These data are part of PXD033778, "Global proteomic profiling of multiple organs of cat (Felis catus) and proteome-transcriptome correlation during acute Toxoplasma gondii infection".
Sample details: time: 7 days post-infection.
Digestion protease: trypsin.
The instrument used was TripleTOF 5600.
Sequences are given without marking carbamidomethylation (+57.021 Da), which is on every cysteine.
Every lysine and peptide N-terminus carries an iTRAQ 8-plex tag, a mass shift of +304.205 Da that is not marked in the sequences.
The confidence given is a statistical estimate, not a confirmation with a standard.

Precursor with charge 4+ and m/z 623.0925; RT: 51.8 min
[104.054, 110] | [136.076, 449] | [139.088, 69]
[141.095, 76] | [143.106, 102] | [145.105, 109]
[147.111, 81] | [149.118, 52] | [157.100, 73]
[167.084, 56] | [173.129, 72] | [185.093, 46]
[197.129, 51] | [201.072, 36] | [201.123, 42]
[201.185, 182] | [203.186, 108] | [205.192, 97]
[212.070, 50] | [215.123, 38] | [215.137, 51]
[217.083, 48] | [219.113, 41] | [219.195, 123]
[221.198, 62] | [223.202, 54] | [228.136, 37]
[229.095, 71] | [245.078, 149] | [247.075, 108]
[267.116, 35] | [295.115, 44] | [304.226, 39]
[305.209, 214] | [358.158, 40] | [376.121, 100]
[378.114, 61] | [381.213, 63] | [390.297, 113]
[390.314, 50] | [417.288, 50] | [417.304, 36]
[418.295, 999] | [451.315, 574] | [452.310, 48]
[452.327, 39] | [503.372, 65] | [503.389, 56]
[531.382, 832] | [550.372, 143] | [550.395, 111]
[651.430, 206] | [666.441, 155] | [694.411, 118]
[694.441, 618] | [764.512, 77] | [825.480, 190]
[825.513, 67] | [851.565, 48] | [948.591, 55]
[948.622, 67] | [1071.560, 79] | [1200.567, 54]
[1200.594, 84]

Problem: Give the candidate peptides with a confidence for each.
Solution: ILYMMDEINNPSLTVK, probability 99%

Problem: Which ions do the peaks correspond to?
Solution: b1 418.295; b2 531.382; b3 694.441; y1 451.315; imm. Y 136.076; tag ion 305.209; y3 651.430; b4 825.480; a3 666.441; a1 390.297; y2 550.395; imm. M 104.054; MD internal 247.075; b7 1200.594; b6 1071.560; y4 764.512; SL-CO internal 173.129; MMD internal 378.114; a2 503.389; y6 948.591; LT internal 215.137; LT-H2O internal 197.129; y5 851.565; PS internal 185.093; SL internal 201.123; DEI internal 358.158; IN internal 228.136

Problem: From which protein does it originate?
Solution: Cytochrome c oxidase subunit 2 (MT-CO2, P48890), residues 83 to 98; it is shared, with other genes numbering 1.

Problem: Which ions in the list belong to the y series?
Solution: y1, y2, y3, y4, y5 and y6.

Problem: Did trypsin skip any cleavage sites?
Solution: None present.